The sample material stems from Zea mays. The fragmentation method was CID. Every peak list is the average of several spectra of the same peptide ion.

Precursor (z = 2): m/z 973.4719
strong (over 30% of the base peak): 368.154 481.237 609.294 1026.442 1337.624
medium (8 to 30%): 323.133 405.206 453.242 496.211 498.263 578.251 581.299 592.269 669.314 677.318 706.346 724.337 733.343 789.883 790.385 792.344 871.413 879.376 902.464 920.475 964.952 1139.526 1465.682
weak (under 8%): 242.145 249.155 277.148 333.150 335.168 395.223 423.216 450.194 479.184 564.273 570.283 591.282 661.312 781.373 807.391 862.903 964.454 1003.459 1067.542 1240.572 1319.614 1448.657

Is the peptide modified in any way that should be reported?
Modifications to report: none.

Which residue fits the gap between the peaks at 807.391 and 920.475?
The gap comes to 113.084. The residue that fits is leucine or isoleucine (L/I), residue mass 113.084.

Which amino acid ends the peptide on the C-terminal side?
Lysine, i.e. K.

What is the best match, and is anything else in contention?
GFYIQPTIFSDVQDGMK, probability 0.99

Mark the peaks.
ion	m/z
y3	335.168
y4	450.194
y5	578.251
y6	677.318
y7	792.344
y8	879.376
y9	1026.442
y10	1139.526
y11	1240.572
y12	1337.624
y12 2+	669.314
y13	1465.682
y13 2+	733.343
y14 2+	789.883
y15 2+	871.413
b3	368.154
b4	481.237
b5	609.294
b6	706.346
b7	807.391
b8	920.475
b9	1067.542
y12-H2O	1319.614
y13-NH3	1448.657
y13-H2O 2+	724.337
y14-NH3 2+	781.373
y15-NH3 2+	862.903
b5-H2O	591.282
b5-NH3	592.269
b8-H2O	902.464
a4	453.242
a5	581.299
precursor-H2O 2+	964.454
precursor-NH3 2+	964.952
IQ internal	242.145
YI-CO internal	249.155
YI internal	277.148
YIQ internal	405.206
PTIFSD internal	661.312
y14 2+ 13C	790.385